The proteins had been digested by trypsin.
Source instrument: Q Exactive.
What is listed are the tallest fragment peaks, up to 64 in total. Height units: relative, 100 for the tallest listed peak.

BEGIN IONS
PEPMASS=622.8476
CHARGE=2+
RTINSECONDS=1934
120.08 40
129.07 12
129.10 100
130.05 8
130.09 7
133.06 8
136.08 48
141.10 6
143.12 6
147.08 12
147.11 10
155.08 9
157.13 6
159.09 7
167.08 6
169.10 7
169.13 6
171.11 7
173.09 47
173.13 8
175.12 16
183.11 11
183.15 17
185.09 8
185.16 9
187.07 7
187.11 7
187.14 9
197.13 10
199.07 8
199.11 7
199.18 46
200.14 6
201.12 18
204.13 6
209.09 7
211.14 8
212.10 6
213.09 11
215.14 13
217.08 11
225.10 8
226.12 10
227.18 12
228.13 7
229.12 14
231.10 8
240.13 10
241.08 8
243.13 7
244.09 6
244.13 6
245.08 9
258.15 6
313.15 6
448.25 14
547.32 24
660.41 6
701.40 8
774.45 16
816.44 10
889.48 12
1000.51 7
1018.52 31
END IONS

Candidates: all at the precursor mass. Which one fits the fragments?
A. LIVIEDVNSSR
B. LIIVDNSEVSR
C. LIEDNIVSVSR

C, peptide LIEDNIVSVSR. Matching the b and y ions to the spectrum gives 3 for A, 3 for B and 8 for C.

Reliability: near certain, 99%
Annotation: 199.18 = a_2; 1018.52 = y_9; 547.32 = y_5; 175.12 = y_1; 774.45 = y_7; 448.25 = y_4; 889.48 = y_8; 227.18 = b_2; 1000.51 = y_9-H2O; 660.41 = y_6